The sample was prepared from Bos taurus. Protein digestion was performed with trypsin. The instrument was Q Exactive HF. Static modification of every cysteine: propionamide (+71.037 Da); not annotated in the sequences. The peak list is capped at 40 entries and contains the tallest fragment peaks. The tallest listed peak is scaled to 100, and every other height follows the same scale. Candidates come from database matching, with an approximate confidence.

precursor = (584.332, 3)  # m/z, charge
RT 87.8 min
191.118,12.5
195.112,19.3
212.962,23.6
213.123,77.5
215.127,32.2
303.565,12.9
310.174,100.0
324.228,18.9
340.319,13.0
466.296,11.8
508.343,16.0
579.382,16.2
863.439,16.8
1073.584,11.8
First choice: FALTMDLAPLLLAAPPP
Confidence in the match: 90%
PTMs: none | Chemical formula: C84H135N17O21S | Explained intensity: 71% | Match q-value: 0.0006
Peak identities:
  191.118 a2
  195.112 y2-H2O
  213.123 y2
  310.174 y3
  324.228 int(PLL)
  579.382 int(PLLLAA)
  863.439 b8
  1073.584 b10